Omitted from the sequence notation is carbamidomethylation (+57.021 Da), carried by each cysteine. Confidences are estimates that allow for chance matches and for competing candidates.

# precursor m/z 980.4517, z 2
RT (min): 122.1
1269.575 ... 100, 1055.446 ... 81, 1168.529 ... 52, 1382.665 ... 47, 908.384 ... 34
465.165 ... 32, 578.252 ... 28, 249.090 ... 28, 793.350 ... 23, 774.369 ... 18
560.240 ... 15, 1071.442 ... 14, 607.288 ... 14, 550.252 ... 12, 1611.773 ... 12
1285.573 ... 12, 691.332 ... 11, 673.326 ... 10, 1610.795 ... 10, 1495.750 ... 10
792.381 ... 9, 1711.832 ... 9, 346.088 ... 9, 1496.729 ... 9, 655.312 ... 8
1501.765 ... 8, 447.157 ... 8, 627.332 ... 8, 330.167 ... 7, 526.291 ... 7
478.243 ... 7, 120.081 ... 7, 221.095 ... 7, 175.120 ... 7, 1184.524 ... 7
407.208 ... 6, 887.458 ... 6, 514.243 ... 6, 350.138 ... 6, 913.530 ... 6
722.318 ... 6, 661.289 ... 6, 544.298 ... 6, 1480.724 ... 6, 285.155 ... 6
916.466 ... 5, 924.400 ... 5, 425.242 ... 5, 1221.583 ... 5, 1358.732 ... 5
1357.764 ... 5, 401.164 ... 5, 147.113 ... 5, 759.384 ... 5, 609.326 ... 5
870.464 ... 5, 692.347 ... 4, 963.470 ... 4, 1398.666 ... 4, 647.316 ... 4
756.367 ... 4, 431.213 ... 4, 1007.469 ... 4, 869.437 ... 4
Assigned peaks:
120.08	imm(F)
175.12	y(1)
221.10	a(2)
249.09	b(2)
330.17	int TDL
350.14	b(3)
401.16	b(4)-CH4SO
407.21	y(3)
431.21	int TTDL
447.16	b(4)-H2O
465.17	b(4)
478.24	y(4)
550.25	a(5)
560.24	b(5)-H2O
578.25	b(5)
607.29	y(5)
627.33	b(6)-CH4SO
673.33	b(6)-H2O
691.33	b(6)
722.32	y(6)
774.37	b(7)-H2O
792.38	b(7)
793.35	y(7)
887.46	b(8)-H2O
908.38	y(8)
1055.45	y(9)
1168.53	y(10)
1269.58	y(11)
1382.67	y(12)
1495.75	y(13)
1610.80	y(14)
1711.83	y(15)
Top hit: M[Oxidation]TTDLLTLFDADEATMR
Est. probability: 99%
Competing matches: none found
Elemental formula: C82H134N20O31S2 | Monoisotopic mass: 1958.8965 Da | Share of listed intensity explained: 76% | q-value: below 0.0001 | Order not fixed by the main ion series: M1-T2, T15-M16

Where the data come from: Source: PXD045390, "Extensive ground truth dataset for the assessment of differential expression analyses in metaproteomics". Proteins were cut into peptides with trypsin. Mass spectrometer: Orbitrap Exploris 480. Fragmentation method: HCD.